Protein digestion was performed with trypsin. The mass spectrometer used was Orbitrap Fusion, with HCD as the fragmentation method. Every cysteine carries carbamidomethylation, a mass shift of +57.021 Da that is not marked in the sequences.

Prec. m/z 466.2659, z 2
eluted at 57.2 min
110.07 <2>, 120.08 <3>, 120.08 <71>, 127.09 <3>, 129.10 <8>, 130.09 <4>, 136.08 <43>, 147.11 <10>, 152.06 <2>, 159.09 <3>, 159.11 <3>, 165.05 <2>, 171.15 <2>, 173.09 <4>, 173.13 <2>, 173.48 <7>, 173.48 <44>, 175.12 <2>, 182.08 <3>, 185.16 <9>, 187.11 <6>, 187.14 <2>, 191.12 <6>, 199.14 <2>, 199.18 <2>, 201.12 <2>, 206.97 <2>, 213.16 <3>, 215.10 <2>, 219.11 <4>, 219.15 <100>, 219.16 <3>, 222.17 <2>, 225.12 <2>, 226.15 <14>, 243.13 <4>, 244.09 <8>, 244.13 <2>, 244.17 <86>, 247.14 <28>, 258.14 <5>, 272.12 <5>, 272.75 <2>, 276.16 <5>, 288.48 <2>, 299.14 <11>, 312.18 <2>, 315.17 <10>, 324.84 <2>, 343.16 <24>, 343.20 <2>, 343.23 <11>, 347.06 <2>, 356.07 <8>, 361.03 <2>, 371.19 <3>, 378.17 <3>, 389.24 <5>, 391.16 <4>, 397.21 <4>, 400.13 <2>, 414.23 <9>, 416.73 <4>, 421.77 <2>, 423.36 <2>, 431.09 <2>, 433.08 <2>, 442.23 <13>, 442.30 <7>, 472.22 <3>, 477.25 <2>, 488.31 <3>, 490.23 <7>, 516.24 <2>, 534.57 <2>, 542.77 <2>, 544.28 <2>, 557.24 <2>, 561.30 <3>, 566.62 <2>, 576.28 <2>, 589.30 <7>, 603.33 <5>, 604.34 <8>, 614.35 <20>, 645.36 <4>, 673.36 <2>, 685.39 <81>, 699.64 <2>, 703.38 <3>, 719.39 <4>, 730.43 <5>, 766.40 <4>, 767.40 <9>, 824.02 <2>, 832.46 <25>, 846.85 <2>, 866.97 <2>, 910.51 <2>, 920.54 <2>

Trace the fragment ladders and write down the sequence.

With m/z 466.2659 and charge 2+, the precursor has a neutral mass of 930.517 Da.

For the y series, read from the C-terminus and start from water plus a proton (19.018):
y1 147.11: +128.09 = K
y2 244.17: +97.06 = P
y3 343.23: +99.06 = V
y4 442.30: +99.07 = V
y6 614.35: +172.05 = a gap (could be D + G, in either order)
y7 685.39: +71.04 = A
y8 832.46: +147.07 = F
Subtracting the last y ion from MH+: 99.06 = V

b ladder, starting at 1.007 for a proton, read from the N-terminus:
b2 247.14: +246.13 = a gap (could be F + V, in either order)
b 490.23: +243.09 = a gap (could be D + Q, or E + N, or G + W, in either order)
b 589.30: +99.07 = V
From the last b ion to the whole peptide (MH+, less water): 324.21 = an unresolved gap

Sequence with mass gaps: VFA{172.05}VVPK.

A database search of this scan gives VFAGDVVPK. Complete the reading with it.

- GD: calculated 172.048, observed 172.05
The whole peptide comes to 930.517 Da, against 930.517 measured.

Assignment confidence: very strong, 99%
Peak labels: 219.15 a2, 244.17 y2, 685.39 y7, 120.08 F immonium, 247.14 b2, 832.46 y8, 343.16 int. AGDV, 614.35 y6, 226.15 y2-H2O, 343.23 y3, 147.11 y1, 767.40 b8-H2O, 244.09 int. AGD, 129.10 y1-H2O, 589.30 b6, 442.30 y4, 490.23 b5, 191.12 int. FA-CO, 187.11 int. DV-CO, 272.12 int. GDV, 219.11 int. FA, 391.16 int. FAGD, 416.73 y8++, 130.09 y1-NH3, 472.22 b5-H2O, 561.30 a6, 371.19 int. GDVV, 199.14 int. VV, 171.15 int. VV-CO, 343.20 y7++, 215.10 int. DV